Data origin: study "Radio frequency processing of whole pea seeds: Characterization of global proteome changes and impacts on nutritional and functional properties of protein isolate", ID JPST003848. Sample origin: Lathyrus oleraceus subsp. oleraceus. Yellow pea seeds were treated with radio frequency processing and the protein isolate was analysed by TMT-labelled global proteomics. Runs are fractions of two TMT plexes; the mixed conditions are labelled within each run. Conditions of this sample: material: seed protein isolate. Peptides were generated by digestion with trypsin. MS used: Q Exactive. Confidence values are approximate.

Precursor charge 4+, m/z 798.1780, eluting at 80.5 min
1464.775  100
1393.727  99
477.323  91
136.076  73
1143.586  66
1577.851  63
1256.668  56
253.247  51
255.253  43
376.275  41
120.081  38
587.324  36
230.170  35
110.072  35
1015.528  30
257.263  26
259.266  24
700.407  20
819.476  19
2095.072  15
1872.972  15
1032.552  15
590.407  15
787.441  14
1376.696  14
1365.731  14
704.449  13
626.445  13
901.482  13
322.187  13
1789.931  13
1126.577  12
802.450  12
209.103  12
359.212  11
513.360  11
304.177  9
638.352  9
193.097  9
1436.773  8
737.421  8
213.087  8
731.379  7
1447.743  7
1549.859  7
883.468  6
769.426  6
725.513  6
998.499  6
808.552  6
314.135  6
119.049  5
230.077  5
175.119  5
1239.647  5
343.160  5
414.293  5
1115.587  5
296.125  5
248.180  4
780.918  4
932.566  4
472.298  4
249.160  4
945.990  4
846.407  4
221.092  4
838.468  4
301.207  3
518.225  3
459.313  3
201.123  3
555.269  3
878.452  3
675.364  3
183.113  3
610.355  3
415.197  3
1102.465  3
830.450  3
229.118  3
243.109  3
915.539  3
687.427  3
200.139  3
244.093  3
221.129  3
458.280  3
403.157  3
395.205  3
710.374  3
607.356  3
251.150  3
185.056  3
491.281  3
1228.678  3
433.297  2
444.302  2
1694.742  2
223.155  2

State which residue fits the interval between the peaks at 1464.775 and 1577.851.
Between the peaks lies a gap of 113.076, matching leucine or isoleucine (L/I), for which the residue mass is 113.084.

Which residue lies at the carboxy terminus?
Lysine, K.

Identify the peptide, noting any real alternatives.
(tmt)-ELDLSNNQIHALPDTFGYLDNLTK(tmt) (confidence 99%)

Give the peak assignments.
1464.775 → b11
1393.727 → b10
477.323 → y2
136.076 → immonium Y
1143.586 → b8
1577.851 → b12
1256.668 → b9
376.275 → y1
120.081 → immonium F
587.324 → b3
230.170 → intact tag
110.072 → immonium H
1015.528 → b7
700.407 → b4
819.476 → y5
2095.072 → b17
1872.972 → b15-H2O
590.407 → y3
787.441 → b5
1376.696 → b10-NH3
1365.731 → a10
704.449 → y4
901.482 → b6
322.187 → internal IHA
1789.931 → b14
802.450 → y5-NH3
209.103 → internal HA
359.212 → b1
193.097 → internal GY-CO
1436.773 → a11
213.087 → internal PD
1447.743 → b11-NH3
1549.859 → a12
883.468 → b6-H2O
769.426 → b5-H2O
998.499 → b7-NH3
314.135 → internal PDT
230.077 → internal DN
1239.647 → b9-NH3
343.160 → internal LDN
1115.587 → a8
296.125 → internal PDT-H2O
780.918 → b12-NH3++
932.566 → y6
472.298 → b2
945.990 → b15++
221.092 → internal GY
518.225 → internal PDTFG
459.313 → y2-H2O
201.123 → internal LS
183.113 → internal LS-H2O
229.118 → internal LD
243.109 → internal NQ
915.539 → y6-NH3
687.427 → y4-NH3
251.150 → internal IH
1228.678 → a9
444.302 → a2
223.155 → internal IH-CO

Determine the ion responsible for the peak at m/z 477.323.
m/z 477.323: y2, the last 2 residues (TK), charge 1+.